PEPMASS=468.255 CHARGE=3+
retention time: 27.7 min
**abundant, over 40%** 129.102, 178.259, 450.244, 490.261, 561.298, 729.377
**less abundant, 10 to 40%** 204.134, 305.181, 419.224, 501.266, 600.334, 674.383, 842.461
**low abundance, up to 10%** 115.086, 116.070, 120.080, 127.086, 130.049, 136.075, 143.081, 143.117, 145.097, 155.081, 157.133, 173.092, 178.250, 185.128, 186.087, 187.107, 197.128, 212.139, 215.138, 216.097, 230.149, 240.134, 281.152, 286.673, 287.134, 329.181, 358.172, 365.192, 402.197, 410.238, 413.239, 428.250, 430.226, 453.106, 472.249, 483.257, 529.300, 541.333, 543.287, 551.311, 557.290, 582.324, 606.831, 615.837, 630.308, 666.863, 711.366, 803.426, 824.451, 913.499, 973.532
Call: ATEKAVELAANTKG
Confidence in the match: confident, 99%
PTMs: none
From protein: Transketolase (TKT, P29401)
Precursor neutral mass: 1401.743 Da
Assignments: {"AA-CO internal": 115.086, "AA internal": 143.081, "a2+": 145.097, "b2-H2O+": 155.081, "LA-CO internal": 157.133, "b2+": 173.092, "LA internal": 185.128, "AN internal": 186.087, "y2-NH3+": 187.107, "y2+": 204.134, "TK-H2O internal": 212.139, "NT internal": 216.097, "TK internal": 230.149, "y6++": 281.152, "ANT internal": 287.134, "y3+": 305.181, "y7-NH3++": 329.181, "AANT internal": 358.172, "b7++": 365.192, "y4-NH3+": 402.197, "AVEL internal": 413.239, "y4+": 419.224, "EKAV internal": 428.250, "b4+": 430.226, "y5-H2O+": 472.249, "b5-H2O+": 483.257, "y5+": 490.261, "b5+": 501.266, "y6-H2O+": 543.287, "y11++": 551.311, "y6+": 561.298, "b6-H2O+": 582.324, "b6+": 600.334, "y12-H2O++": 606.831, "y12++": 615.837, "y7+": 674.383, "b7-H2O+": 711.366, "b7+": 729.377, "y8+": 803.426, "b8-H2O+": 824.451, "b8+": 842.461, "b9+": 913.499, "y10+": 973.532}

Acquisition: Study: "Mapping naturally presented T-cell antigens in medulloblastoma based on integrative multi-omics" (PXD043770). Sample organism: Homo sapiens. Experimental condition: material: brain tumor tissue; clinical group: medulloblastoma; extract: HLA class II immunoprecipitation (Tü39 and L243). Digestion: none; peptides measured without protease treatment. Fragmentation by HCD; spectra measured on Orbitrap Fusion Lumos.